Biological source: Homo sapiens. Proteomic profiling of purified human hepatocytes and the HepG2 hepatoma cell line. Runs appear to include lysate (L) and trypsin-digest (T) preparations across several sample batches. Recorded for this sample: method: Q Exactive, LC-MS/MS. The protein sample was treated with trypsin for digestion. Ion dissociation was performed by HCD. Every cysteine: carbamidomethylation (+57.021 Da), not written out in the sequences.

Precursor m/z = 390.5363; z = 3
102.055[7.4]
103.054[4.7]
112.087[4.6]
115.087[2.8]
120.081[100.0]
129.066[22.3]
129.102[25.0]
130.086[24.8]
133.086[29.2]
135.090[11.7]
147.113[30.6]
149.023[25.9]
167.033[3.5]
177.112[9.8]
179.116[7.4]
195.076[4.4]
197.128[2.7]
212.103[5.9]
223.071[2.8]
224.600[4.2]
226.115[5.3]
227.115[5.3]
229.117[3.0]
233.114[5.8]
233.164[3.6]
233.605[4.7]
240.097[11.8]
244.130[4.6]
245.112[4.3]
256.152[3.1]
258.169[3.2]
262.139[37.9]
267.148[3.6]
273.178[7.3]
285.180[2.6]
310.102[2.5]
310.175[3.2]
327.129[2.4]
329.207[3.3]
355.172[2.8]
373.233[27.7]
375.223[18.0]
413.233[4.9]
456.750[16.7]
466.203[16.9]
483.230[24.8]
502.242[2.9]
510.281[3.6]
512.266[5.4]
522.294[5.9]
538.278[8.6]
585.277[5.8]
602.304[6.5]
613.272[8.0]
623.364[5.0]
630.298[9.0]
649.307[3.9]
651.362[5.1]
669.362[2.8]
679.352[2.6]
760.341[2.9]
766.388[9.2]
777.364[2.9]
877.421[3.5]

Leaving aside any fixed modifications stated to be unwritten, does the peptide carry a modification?
None.

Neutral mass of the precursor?
1168.587 Da; that is (m/z − 1.00728) times 3.

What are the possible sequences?
EQSRFFIDK (prob. 0.99)

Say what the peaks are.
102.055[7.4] [a1]
103.054[4.7] [unknown]
112.087[4.6] [immonium R-17]
115.087[2.8] [unknown]
120.081[100.0] [immonium F]
129.066[22.3] [unknown]
129.102[25.0] [y1-18]
130.086[24.8] [y1-17]
133.086[29.2] [unknown]
135.090[11.7] [unknown]
147.113[30.6] [y1]
149.023[25.9] [unknown]
167.033[3.5] [unknown]
177.112[9.8] [unknown]
179.116[7.4] [unknown]
195.076[4.4] [unknown]
197.128[2.7] [unknown]
212.103[5.9] [unknown]
223.071[2.8] [unknown]
224.600[4.2] [unknown]
226.115[5.3] [unknown]
227.115[5.3] [unknown]
229.117[3.0] [internal ID]
233.114[5.8] [unknown]
233.164[3.6] [unknown]
233.605[4.7] [unknown]
240.097[11.8] [b2-18]
244.130[4.6] [y2-18]
245.112[4.3] [y2-17]
256.152[3.1] [unknown]
258.169[3.2] [unknown]
262.139[37.9] [y2]
267.148[3.6] [unknown]
273.178[7.3] [unknown]
285.180[2.6] [unknown]
310.102[2.5] [unknown]
310.175[3.2] [unknown]
327.129[2.4] [b3-18]
329.207[3.3] [unknown]
355.172[2.8] [unknown]
373.233[27.7] [unknown]
375.223[18.0] [y3]
413.233[4.9] [y6^2]
456.750[16.7] [y7^2]
466.203[16.9] [unknown]
483.230[24.8] [b4-18]
502.242[2.9] [unknown]
510.281[3.6] [unknown]
512.266[5.4] [y8-17^2]
522.294[5.9] [y4]
538.278[8.6] [internal SRFF]
585.277[5.8] [unknown]
602.304[6.5] [unknown]
613.272[8.0] [unknown]
623.364[5.0] [unknown]
630.298[9.0] [b5-18]
649.307[3.9] [unknown]
651.362[5.1] [unknown]
669.362[2.8] [y5]
679.352[2.6] [unknown]
760.341[2.9] [unknown]
766.388[9.2] [unknown]
777.364[2.9] [b6-18]
877.421[3.5] [unknown]

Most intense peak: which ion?
m/z 120.081, ion immonium F, the immonium ion of phenylalanine.